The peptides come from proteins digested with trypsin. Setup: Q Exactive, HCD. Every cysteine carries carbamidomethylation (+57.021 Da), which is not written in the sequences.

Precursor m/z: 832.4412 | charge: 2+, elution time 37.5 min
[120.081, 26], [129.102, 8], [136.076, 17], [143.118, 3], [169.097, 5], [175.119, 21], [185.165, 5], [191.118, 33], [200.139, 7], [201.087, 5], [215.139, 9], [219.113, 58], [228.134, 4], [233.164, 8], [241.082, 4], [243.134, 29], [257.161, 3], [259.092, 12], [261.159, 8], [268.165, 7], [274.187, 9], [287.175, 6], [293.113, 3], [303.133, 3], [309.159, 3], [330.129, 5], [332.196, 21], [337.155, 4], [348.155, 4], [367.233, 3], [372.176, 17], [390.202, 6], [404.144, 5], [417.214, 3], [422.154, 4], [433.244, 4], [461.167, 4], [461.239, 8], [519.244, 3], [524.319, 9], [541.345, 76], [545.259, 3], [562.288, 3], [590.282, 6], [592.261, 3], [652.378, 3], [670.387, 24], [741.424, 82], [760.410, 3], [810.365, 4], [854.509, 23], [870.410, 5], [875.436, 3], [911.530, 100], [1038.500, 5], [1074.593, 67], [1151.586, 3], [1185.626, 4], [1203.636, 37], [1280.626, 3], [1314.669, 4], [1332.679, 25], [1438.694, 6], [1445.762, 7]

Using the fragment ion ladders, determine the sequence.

The precursor ion at m/z 832.4412 carries charge 2+, so its neutral mass is 1662.868 Da.

With water plus a proton (19.018) as the starting point, the y ladder from the C-terminus reads:
y1 175.119: +156.101 = R
y2 274.187: +99.068 = V
y ion 541.345: +267.158 = a stretch that the mass alone does not identify
y ion 670.387: +129.042 = E
y ion 741.424: +71.037 = A
y ion 854.509: +113.085 = L/I
y ion 911.530: +57.021 = G
y ion 1074.593: +163.063 = Y
y ion 1203.636: +129.043 = E
y ion 1332.679: +129.043 = E
y ion 1445.762: +113.083 = L/I
From the last y ion to the intact peptide (MH+): 218.11 = possibly A + F

The b series goes from the N-terminus, and its starting value is a proton (1.007):
b2 219.113: +218.106 = possibly A + F
b3 332.196: +113.083 = L/I
b4 461.239: +129.043 = E
b5 590.282: +129.043 = E
b7 810.365: +220.083 = possibly G + Y

Reading, N- to C-terminus: [218.106]LEEYGLAE[267.158]VR (unresolved stretches are given as masses). Each L may be isoleucine.

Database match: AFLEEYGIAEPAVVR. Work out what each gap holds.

- AF: calculated 218.106, observed 218.106
- PAV: calculated 267.158, observed 267.158
The peptide's calculated mass is 1662.862 Da.

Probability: 99%
Interpreted peaks: imm(F) (120.08) | imm(Y) (136.08) | PA internal (169.10) | y1 (175.12) | a2 (191.12) | AE internal (201.09) | LE-28 internal (215.14) | b2 (219.11) | FL-28 internal (233.16) | EE-18 internal (241.08) | LE internal (243.13) | y2-17 (257.16) | EE internal (259.09) | FL internal (261.16) | PAV internal (268.17) | y2 (274.19) | EY internal (293.11) | b3 (332.20) | PAVV internal (367.23) | LEE internal (372.18) | FLE internal (390.20) | EEY-18 internal (404.14) | EEY internal (422.15) | a4 (433.24) | b4 (461.24) | FLEE internal (519.24) | y5-17 (524.32) | y5 (541.35) | a5 (562.29) | b5 (590.28) | y6-18 (652.38) | y6 (670.39) | y7 (741.42) | b7 (810.37) | y8 (854.51) | y9 (911.53) | y10 (1074.59) | y11-18 (1185.63) | y11 (1203.64) | y12-18 (1314.67) | y12 (1332.68) | y13 (1445.76)
Likely co-fragmented peptide: NISAELYDVQNPFR/2 at m/z 833.41, with b2 (228.13) | y6 (760.41) | y7 (875.44) | y8 (1038.50) | y9 (1151.59) | y10 (1280.63) | y12 (1438.69)